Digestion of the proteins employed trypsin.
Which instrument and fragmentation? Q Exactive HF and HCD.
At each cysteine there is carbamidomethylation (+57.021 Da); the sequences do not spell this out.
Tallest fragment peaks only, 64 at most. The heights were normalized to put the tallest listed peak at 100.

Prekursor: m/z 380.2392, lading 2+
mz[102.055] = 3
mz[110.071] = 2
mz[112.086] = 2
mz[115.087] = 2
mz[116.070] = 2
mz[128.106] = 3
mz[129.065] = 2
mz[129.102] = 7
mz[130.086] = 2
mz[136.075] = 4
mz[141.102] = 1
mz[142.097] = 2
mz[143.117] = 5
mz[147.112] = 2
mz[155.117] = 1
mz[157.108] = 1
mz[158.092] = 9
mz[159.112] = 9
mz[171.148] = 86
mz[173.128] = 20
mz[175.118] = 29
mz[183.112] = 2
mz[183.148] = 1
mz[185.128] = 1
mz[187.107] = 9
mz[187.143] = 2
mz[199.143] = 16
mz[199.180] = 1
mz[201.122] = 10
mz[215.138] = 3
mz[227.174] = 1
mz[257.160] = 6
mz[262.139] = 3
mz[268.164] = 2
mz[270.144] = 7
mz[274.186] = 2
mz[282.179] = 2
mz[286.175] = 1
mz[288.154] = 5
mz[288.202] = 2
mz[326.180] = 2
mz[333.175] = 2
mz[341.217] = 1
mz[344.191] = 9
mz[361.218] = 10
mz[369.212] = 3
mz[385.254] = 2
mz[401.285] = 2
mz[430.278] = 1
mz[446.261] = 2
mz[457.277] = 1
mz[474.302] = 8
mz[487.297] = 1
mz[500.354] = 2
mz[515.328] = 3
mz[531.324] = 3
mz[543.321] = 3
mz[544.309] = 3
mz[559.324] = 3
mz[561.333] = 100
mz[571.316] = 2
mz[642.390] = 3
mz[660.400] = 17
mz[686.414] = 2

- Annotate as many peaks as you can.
  175.118 (y1 +R), 274.186 (y2 +V), 361.218 (y3 +S), 474.302 (y4 +L), 561.333 (y5 +S), 660.400 (y6 +V), 199.143 (b2 +VV), 286.175 (b3 +S), 157.108 (y1-H2O), 158.092 (y1-NH3), 257.160 (y2-NH3), 344.191 (y3-NH3), 457.277 (y4-NH3), 543.321 (y5-H2O), 544.309 (y5-NH3), 642.390 (y6-H2O), 268.164 (b3-H2O), 171.148 (a2), 159.112 (internal VS-CO), 173.128 (internal SL-CO), 183.112 (internal SL-H2O), 187.107 (internal VS), 201.122 (internal SL), 270.144 (internal SLS-H2O), 288.154 (internal SLS), 112.086 (imm. R-NH3)

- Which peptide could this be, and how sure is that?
  VVSLSVR (confidence 99%)

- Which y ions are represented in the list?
  y1, y2, y3, y4, y5 and y6.

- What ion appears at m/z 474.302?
  At m/z 474.302 the ion is y4, which denotes the last 4 residues (LSVR), charge 1+.

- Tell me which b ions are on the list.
  b2 and b3.

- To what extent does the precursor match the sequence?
  We calculate m/z 380.2398, so the error is -1.6 ppm.